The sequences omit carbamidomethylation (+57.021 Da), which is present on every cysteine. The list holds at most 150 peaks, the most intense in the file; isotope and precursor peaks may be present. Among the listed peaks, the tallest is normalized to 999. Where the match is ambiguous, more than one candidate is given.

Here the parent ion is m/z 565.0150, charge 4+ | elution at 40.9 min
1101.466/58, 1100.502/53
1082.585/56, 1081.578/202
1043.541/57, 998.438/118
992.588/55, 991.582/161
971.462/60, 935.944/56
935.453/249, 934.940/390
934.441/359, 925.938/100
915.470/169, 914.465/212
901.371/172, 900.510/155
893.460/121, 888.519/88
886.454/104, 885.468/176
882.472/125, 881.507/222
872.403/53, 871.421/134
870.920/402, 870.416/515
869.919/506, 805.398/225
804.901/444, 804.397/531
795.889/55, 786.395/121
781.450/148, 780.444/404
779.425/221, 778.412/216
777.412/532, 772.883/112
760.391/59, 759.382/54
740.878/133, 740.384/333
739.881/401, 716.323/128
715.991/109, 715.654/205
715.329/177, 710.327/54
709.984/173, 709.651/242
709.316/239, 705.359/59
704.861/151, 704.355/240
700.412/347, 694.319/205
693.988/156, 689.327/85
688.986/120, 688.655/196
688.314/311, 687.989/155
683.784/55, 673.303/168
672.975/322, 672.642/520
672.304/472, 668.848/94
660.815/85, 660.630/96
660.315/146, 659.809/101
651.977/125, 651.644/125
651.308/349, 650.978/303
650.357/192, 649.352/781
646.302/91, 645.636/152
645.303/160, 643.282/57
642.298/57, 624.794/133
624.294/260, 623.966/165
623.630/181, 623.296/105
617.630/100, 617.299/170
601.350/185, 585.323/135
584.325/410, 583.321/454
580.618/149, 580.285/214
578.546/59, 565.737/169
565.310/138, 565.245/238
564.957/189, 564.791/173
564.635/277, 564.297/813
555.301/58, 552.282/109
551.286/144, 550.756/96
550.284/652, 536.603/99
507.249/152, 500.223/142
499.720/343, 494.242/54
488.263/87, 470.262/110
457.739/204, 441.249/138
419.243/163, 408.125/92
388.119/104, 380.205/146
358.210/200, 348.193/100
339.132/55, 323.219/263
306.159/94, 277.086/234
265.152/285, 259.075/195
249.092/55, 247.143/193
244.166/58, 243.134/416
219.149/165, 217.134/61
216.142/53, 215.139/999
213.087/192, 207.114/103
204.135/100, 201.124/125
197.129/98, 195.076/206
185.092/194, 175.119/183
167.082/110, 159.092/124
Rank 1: LEM[Oxidation]EMEAARHEHQVMLMR
Probability correct: 0.98
Modifications: oxidation on M3
Formula: C92H153N29O29S4
Theoretical neutral mass: 2256.0272 Da
Mass error: +1.6 ppm
Explained intensity: 44%
Source protein: Non-POU domain-containing octamer-binding protein (NONO, Q15233)
Position in protein: 296-313
Species: Homo sapiens
Observed mass: 2256.031 Da
Fragment matches:
* 175.12 = y1
* 215.14 = a2
* 216.14 = a2 iso1
* 243.13 = b2
* 249.09 = int EM[Oxidation]-CO
* 259.08 = int EM[Oxidation]-H2O
* 277.09 = int EM[Oxidation]
* 306.16 = y2
* 408.13 = int M[Oxidation]EM
* 419.24 = y3
* 457.74 = y7++
* 536.60 = y13+++
* 550.28 = y4
* 551.29 = y4 iso1
* 580.29 = y14+++
* 580.62 = y14+++ iso1
* 623.30 = y15+++
* 623.63 = y15+++ iso1
* 623.97 = y15+++ iso2
* 624.29 = y15+++ iso3
* 649.35 = y5
* 650.36 = y5 iso1
* 672.30 = y16+++
* 672.64 = y16+++ iso1
* 672.98 = y16+++ iso2
* 704.36 = y11++
* 704.86 = y11++ iso1
* 705.36 = y11++ iso2
* 715.33 = y17+++
* 739.88 = y12++
* 740.38 = y12++ iso1
* 760.39 = y6-NH3
* 777.41 = y6
* 778.41 = y6 iso1
* 795.89 = y13-NH3++
* 804.40 = y13++
* 804.90 = y13++ iso1
* 805.40 = y13++ iso2
* 869.92 = y14++
* 870.42 = y14++ iso1
* 870.92 = y14++ iso2
* 871.42 = y14++ iso3
* 914.47 = y7
* 915.47 = y7 iso1
* 934.44 = y15++
* 934.94 = y15++ iso1

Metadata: The sample analysed here came from Homo sapiens. Sample details: strain: U2OS; treatment: hydroxyurea; time: 2 h; extract: His10-SUMO-2 conjugate purification (denaturing). Protease for the digest: trypsin. How were the ions fragmented? By HCD.